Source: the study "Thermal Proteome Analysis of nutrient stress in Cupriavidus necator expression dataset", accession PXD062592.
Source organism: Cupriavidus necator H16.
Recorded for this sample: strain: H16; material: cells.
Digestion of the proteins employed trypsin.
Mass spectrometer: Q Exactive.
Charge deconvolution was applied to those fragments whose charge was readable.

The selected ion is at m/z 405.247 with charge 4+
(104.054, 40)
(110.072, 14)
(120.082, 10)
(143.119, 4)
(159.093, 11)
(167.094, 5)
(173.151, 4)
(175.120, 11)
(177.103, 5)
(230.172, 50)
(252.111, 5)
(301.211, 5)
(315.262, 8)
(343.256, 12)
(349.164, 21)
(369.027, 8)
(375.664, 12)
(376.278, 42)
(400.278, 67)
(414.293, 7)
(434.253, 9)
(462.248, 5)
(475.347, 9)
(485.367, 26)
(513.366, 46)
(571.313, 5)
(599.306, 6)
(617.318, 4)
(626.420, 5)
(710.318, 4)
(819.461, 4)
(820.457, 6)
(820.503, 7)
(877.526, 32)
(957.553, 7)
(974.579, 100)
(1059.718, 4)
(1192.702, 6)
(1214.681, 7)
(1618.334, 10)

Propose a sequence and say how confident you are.
[TMT6plex]-IGIMPGH[Carbamidomethyl]IHK[TMT6plex]
ID confidence: 85%
Also possible: nothing close

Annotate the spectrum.
M immonium at 104.05; H immonium at 110.07; whole tag at 230.17; internal GH[Carbamidomethyl] at 252.11; a(1)+ at 315.26; b(1)+ at 343.26; internal PGH[Carbamidomethyl] at 349.16; y(1)+ at 376.28; b(2)+ at 400.28; internal PGH[Carbamidomethyl]I at 462.25; a(3)+ at 485.37; b(3)+ at 513.37; internal PGH[Carbamidomethyl]IH at 599.31; y(3)+ at 626.42; y(4)+ at 820.50; y(5)+ at 877.53; y(6)-NH3+ at 957.55; y(6)+ at 974.58

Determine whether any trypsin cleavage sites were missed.
None.